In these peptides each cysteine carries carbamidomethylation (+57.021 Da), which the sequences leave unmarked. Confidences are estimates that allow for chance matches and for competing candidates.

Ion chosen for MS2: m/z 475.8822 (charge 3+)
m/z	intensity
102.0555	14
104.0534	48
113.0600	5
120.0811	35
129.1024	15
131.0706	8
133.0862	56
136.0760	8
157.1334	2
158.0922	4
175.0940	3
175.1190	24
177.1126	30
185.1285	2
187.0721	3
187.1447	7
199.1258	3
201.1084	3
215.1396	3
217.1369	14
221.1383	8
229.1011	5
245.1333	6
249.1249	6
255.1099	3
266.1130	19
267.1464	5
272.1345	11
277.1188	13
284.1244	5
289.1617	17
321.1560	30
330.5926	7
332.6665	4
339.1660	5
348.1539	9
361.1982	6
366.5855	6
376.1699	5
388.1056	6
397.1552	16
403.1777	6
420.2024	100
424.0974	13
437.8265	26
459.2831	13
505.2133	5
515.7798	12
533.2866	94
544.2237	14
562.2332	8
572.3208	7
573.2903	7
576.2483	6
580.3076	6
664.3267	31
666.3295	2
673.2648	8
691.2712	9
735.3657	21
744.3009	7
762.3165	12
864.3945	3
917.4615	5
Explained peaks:
175.1190 y(1) +R
289.1617 y(2) +N
420.2024 y(3) +M
533.2866 y(4) +I
267.1464 y(4)(2+)
664.3267 y(5) +M
332.6665 y(5)(2+)
735.3657 y(6) +A
187.0721 b(2) +EG
284.1244 b(3) +P
562.2332 b(5) +MF
691.2712 b(6) +E
762.3165 b(7) +A
158.0922 y(1)-NH3
272.1345 y(2)-NH3
403.1777 y(3)-NH3
266.1130 b(3)-H2O
397.1552 b(4)-H2O
544.2237 b(5)-H2O
673.2648 b(6)-H2O
744.3009 b(7)-H2O
102.0555 a(1)
217.1369 internal MI-CO
229.1011 internal PM
245.1333 internal MI
249.1249 internal FE-CO
277.1188 internal FE
348.1539 internal FEA
376.1699 internal PMF
505.2133 internal PMFE
576.2483 internal PMFEA
104.0534 imm. M
120.0811 imm. F
Interpretation: EGPMFEAMIMNR
Match confidence: 0.99
PTMs: none
Elemental formula: C60H96N16O18S3
Calculated mass: 1424.6251 Da
Precursor error: -0.2 ppm
Bonds covered: 9 of 11
Species: Homo sapiens
Neutral mass: 1424.625 Da

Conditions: The analysed material came from Homo sapiens. Sample conditions: strain: HEK293T; medium: DMEM with 10% fetal calf serum and 2 mM glutamine; method: Q Exactive, HCD, label-free. Peptides were generated by digestion with trypsin. Fragmentation: HCD.